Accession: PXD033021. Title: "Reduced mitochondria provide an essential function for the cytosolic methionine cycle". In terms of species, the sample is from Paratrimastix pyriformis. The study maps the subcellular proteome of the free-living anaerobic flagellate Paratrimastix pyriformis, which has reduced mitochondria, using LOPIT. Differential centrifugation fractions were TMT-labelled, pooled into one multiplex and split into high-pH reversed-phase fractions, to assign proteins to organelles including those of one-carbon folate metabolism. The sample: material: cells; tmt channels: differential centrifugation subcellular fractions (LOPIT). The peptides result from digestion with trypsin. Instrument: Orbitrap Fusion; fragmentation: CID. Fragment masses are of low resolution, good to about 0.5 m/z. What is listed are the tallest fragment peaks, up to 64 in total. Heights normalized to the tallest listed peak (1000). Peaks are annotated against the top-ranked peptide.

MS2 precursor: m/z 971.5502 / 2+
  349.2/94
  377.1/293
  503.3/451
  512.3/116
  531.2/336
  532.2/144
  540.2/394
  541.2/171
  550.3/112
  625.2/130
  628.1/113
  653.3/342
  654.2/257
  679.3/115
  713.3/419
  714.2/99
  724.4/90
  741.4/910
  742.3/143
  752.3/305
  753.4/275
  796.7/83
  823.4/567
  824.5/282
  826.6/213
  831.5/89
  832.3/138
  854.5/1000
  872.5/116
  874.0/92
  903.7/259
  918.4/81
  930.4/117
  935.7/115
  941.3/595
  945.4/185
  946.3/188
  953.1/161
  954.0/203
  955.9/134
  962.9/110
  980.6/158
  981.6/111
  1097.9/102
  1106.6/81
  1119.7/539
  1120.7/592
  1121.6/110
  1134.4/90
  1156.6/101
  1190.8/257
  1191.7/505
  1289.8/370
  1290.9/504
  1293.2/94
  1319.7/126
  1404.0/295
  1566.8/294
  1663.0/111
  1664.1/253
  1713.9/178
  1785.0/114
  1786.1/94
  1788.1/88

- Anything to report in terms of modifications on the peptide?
  Yes. To report: a TMT 6/10/11-plex tag on the N-terminus.

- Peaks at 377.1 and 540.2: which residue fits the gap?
  Gap: 163.1 | Match: tyrosine (Y) | Residue mass: 163.1

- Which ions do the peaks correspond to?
  a1 at 349.2 | b1 at 377.1 | a2 at 512.3 | b2 at 540.2 | b2 isotope at 541.2 | y4 at 550.3 | a3 at 625.2 | b3 at 653.3 | y5 at 679.3 | a4 at 724.4 | b4 at 752.3 | b5 at 823.4 | b5 isotope at 824.5 | a8 at 1106.6 | y9 at 1119.7 | y11 at 1289.8

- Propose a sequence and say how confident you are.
  (+229.16)-FYIVAPLTEEIVYR (almost certain)

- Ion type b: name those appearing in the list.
  b1, b2, b3, b4 and b5.

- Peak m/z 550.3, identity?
  m/z 550.3 is due to y4, that is, the last 4 residues (IVYR), charge 1+.